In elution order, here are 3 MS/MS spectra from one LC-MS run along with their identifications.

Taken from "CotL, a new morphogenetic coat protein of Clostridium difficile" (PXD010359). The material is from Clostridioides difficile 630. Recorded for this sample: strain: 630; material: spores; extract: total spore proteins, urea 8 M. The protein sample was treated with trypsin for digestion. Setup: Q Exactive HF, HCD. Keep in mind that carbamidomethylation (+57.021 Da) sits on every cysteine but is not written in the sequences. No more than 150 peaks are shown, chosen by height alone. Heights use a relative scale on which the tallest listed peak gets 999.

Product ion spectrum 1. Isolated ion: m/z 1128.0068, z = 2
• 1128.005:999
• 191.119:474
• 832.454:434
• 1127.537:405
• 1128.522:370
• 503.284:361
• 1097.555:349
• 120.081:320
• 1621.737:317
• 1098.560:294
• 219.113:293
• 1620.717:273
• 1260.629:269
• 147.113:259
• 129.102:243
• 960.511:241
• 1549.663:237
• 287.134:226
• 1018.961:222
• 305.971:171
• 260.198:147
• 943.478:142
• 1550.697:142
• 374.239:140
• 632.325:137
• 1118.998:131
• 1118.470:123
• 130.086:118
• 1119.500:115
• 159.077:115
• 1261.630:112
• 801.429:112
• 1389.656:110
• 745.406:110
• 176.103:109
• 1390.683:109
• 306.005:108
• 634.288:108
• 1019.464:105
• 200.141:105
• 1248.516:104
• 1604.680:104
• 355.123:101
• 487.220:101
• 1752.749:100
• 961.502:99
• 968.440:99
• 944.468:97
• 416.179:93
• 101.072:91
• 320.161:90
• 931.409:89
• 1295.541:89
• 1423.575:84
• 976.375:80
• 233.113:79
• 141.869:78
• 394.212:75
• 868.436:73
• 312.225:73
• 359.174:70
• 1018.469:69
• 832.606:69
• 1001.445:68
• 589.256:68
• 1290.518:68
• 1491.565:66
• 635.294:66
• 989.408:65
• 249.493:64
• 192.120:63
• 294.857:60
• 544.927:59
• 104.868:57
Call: AFTGQEACEYHQSLEENIK isolated at M+1
Confidence in the match: firm
Modified residues: only the fixed ones
Calculated mass: 2253.0008 Da
Bonds covered: 14 of 18
Peak labels:
mz,ion
147.11,y1
260.20,y2
374.24,y3
503.28,y4
632.33,y5
745.41,y6
832.45,y7
960.51,y8
1097.56,y9
1260.63,y10
1389.66,y11
1620.72,y13
1018.47,y17++
219.11,b2
320.16,b3
634.29,b6
129.10,y1-H2O
130.09,y1-NH3
943.48,y8-NH3
359.17,b4-H2O
976.38,b9-H2O
1604.68,b14-H2O
989.41,b17-NH3++
191.12,a2
1119.00,precursor-NH3++
159.08,internal TG
287.13,internal TGQ
416.18,internal TGQE
101.07,Q immonium
120.08,F immonium
192.12,a2 M+1
635.29,b6 M+1
1098.56,y9 M+1
1119.50,precursor-NH3++ M+1
1261.63,y10 M+1

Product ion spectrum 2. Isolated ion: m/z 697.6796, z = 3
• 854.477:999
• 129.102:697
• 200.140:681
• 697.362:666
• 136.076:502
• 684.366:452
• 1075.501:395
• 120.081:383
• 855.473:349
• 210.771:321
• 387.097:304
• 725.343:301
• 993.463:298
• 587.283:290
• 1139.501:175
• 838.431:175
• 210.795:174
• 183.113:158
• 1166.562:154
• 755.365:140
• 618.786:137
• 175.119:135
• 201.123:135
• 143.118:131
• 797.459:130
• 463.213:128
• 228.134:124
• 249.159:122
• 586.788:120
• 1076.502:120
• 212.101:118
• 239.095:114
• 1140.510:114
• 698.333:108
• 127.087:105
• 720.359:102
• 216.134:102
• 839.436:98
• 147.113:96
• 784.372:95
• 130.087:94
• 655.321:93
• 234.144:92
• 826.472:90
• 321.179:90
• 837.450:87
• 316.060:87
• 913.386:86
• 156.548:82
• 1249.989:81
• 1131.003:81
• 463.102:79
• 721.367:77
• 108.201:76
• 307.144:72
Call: LVRGEEIGPPEEEGYIM(ox)R isolated at M+1
Confidence in the match: good
Modified residues: oxidation on M17
Calculated mass: 2089.0150 Da
Bonds covered: 7 of 17
Peak labels:
mz,ion
175.12,y1
655.32,y5
784.37,y6
1139.50,y9
618.79,y10++
684.37,b6
797.46,b7
854.48,b8
1075.50,y9-CH4SO
586.79,y10-CH4SO++
837.45,b8-NH3
136.08,Y immonium
1076.50,y9-CH4SO M+1
1140.51,y9 M+1

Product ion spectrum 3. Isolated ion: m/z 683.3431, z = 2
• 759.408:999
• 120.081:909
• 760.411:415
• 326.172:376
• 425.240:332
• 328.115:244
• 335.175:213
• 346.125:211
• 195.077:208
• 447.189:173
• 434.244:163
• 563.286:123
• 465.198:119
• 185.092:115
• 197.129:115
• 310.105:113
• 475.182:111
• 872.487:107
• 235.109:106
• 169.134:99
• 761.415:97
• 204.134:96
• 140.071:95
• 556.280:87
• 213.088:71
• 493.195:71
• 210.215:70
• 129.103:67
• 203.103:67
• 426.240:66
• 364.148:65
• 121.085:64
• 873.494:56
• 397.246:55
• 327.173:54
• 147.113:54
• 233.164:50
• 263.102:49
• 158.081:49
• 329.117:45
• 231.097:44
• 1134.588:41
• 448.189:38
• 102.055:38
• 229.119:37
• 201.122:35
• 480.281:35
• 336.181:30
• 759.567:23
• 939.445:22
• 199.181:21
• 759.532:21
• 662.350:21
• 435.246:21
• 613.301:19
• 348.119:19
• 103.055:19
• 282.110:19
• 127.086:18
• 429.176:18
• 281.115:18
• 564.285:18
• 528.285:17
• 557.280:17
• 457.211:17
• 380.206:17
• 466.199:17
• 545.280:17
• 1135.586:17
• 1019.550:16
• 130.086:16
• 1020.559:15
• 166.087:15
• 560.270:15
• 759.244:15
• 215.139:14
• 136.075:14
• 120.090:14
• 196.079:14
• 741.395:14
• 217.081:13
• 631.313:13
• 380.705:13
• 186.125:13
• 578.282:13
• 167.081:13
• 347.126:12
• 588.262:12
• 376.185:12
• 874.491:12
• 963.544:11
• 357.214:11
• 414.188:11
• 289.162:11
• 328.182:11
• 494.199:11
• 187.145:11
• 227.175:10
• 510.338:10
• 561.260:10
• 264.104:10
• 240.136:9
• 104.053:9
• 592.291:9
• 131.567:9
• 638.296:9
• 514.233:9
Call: ETDFIPVEVMGK isolated at M+1
Confidence in the match: firm
Modified residues: none
Calculated mass: 1363.6694 Da
Bonds covered: 10 of 11
Peak labels:
mz,ion
147.11,y1
204.13,y2
335.18,y3
434.24,y4
563.29,y5
662.35,y6
759.41,y7
380.21,y7++
872.49,y8
1019.55,y9
1134.59,y10
231.10,b2
346.13,b3
493.20,b4
129.10,y1-H2O
130.09,y1-NH3
186.13,y2-H2O
545.28,y5-H2O
741.40,y7-H2O
213.09,b2-H2O
328.12,b3-H2O
475.18,b4-H2O
588.26,b5-H2O
102.06,a1
203.10,a2
465.20,a4
169.13,internal PV-CO
197.13,internal PV
201.12,internal VE-CO
217.08,internal TD
229.12,internal VE
235.11,internal DF-CO
263.10,internal DF
326.17,internal PVE
364.15,internal TDF
376.19,internal DFI
425.24,internal PVEV
556.28,internal PVEVM
613.30,internal PVEVMG
104.05,M immonium
120.08,F immonium
121.09,F immonium M+1
264.10,internal DF M+1
327.17,internal PVE M+1
329.12,b3-H2O M+1
336.18,y3 M+1
347.13,b3 M+1
380.71,y7++ M+1
426.24,internal PVEV M+1
435.25,y4 M+1
466.20,a4 M+1
494.20,b4 M+1
557.28,internal PVEVM M+1
564.29,y5 M+1
760.41,y7 M+1
761.42,y7 M+2
873.49,y8 M+1
874.49,y8 M+2
1020.56,y9 M+1
1135.59,y10 M+1